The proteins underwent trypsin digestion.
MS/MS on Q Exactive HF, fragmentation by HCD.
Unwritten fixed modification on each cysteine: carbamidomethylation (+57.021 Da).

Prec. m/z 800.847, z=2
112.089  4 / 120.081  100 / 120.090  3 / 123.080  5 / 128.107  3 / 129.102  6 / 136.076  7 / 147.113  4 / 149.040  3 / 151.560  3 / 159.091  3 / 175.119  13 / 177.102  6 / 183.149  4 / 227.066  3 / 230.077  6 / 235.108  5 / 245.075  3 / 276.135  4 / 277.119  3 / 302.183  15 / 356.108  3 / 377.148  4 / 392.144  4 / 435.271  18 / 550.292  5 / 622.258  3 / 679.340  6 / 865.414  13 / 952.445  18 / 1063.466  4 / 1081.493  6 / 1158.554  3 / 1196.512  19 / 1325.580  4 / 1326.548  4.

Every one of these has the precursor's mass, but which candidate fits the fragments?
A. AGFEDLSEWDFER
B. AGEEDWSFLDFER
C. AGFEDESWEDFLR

Candidate C: AGFEDESWEDFLR. Ion types: b and y; matched: 5 for A, 2 for B and 10 for C.

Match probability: 0.99
Peak identities: 175.119: y_1, 435.271: y_3, 550.292: y_4, 679.340: y_5, 865.414: y_6, 952.445: y_7, 1081.493: y_8, 1196.512: y_9, 1325.580: y_10, 276.135: b_3, 1063.466: y_8-H2O, 227.066: internal-ED-H2O, 245.075: internal-ED, 277.119: internal-FE, 392.144: internal-FED, 120.081: imm(F), 159.091: imm(W)